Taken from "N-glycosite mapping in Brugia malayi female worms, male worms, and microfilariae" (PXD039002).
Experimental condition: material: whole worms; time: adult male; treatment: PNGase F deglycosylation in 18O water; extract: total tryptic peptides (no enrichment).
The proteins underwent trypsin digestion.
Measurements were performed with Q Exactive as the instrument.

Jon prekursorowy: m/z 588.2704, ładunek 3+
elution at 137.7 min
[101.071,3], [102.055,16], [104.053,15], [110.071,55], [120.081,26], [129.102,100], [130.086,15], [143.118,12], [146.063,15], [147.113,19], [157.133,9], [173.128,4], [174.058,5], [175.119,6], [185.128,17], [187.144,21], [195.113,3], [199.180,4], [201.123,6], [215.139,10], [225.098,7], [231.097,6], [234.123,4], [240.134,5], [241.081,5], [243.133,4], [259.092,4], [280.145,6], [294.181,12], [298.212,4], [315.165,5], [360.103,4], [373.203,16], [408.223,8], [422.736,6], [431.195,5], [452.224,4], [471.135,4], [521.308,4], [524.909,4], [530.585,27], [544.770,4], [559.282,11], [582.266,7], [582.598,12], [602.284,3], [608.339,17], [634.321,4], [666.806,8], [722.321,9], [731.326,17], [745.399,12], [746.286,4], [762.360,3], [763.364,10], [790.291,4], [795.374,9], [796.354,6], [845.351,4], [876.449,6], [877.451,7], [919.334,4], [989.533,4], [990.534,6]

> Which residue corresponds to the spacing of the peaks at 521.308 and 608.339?
It works out to 87.031, which fits serine (S) (residue mass 87.032).

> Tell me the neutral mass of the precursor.
Result 1761.789 Da; calc: (m/z − 1.00728) × 3.

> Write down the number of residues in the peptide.
Residues: 14.

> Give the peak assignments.
- 102.06: E immonium
- 104.05: M immonium
- 110.07: H immonium
- 120.08: F immonium
- 129.10: y1-H2O+
- 130.09: y1-NH3+
- 146.06: a1+
- 147.11: y1+
- 173.13: int. SI-CO
- 174.06: b1+
- 201.12: int. SI
- 225.10: int. HS
- 231.10: int. EE-CO
- 241.08: int. EE-H2O
- 259.09: int. EE
- 294.18: y2+
- 315.17: int. SIN
- 360.10: int. EDD
- 373.20: y6++
- 408.22: y3+
- 422.74: y7++
- 431.20: b3+
- 452.22: int. HSIN
- 521.31: y4+
- 530.59: y13+++
- 544.77: y9++
- 582.27: prec-H2O+++
- 582.60: prec-NH3+++
- 602.28: y10++
- 608.34: y5+
- 666.81: y11++
- 722.32: y12-H2O++
- 731.33: y12++
- 745.40: y6+
- 790.29: b6+
- 795.37: y13++
- 919.33: b7+

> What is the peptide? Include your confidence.
[Acetyl]-MKEEDDEVHSINFK (0.99)